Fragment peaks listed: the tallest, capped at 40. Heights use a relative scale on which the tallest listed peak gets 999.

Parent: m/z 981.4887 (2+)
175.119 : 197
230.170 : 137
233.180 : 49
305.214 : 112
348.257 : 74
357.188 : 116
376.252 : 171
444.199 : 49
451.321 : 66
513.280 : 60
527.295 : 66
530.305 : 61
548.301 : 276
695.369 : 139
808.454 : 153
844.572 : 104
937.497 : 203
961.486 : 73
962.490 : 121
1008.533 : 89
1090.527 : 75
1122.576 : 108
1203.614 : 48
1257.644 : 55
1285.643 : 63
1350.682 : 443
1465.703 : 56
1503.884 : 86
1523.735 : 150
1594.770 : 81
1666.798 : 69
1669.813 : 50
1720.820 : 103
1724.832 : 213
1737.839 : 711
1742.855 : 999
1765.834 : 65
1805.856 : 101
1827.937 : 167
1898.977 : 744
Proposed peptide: [+304.2071]-AGDFLEANYM[+15.9949]NLQR
Match confidence: 99%
Competing matches: none
Mods: a TMTpro tag on the N-terminus and oxidation on M10
Chemical formula: C79[13C]7H133N21[15N]2O27S
Monoisotopic mass: 1960.9638 Da
Precursor error: -0.5 ppm
Intensity explained: 37%
Cleavages seen: 10 of 13
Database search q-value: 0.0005
Observed mass: 1960.963 Da
Residues the ladder does not order: G2-D3, N11-Q13
Peaks accounted for:
m/z 1350.682: y11-CH4SO
m/z 548.301: b3
m/z 937.497: b6
m/z 175.119: y1
m/z 376.252: b1
m/z 808.454: b5
m/z 695.369: b4
m/z 305.214: tag ion
m/z 1122.576: b8
m/z 1008.533: b7
m/z 1090.527: y9-CH4SO
m/z 348.257: a1
m/z 961.486: y8-CH4SO
m/z 1285.643: b9
m/z 530.305: y4
m/z 513.280: y4-NH3
m/z 1465.703: y12-CH4SO
m/z 1257.644: a9
m/z 1203.614: y10-CH4SO

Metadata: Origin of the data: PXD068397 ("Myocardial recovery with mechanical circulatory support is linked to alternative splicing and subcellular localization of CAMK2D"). Species sampled: Homo sapiens. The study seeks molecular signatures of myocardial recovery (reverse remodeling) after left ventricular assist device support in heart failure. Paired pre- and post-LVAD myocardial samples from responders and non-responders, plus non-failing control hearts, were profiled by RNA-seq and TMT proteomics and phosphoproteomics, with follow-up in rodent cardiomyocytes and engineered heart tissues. The sample was digested using trypsin. Instrument | Q Exactive HF-X. Note that fragments of known charge are reported as if singly charged.